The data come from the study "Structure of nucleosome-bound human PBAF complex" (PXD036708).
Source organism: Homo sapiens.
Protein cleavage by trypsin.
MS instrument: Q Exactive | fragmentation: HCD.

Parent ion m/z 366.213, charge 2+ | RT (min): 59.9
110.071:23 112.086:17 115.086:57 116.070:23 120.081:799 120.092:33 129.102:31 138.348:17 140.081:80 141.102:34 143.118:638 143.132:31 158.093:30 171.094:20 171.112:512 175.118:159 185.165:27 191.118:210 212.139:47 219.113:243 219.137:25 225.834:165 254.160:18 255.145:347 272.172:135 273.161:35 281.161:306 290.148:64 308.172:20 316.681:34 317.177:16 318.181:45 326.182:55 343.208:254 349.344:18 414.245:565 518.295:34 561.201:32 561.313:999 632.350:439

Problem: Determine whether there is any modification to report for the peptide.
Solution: None.

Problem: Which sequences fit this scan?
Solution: VAFAAPR
Estimated probability: 0.99

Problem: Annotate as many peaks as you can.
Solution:
175.12,y1+
272.17,y2+
343.21,y3+
414.25,y4+
561.31,y5+
281.16,y5++
632.35,y6+
316.68,y6++
171.11,b2+
318.18,b3+
158.09,y1-NH3+
254.16,y2-H2O+
255.15,y2-NH3+
326.18,y3-NH3+
143.12,a2+
191.12,internal AF-CO
219.11,internal AF
290.15,internal AFA
112.09,R-NH3 immonium
120.08,F immonium

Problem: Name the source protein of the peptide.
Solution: Protein SSXT (SS18, Q15532), residues 3 to 9.

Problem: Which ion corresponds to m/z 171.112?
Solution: The ion b2+ accounts for m/z 171.112: the first 2 residues (VA), charge 1+.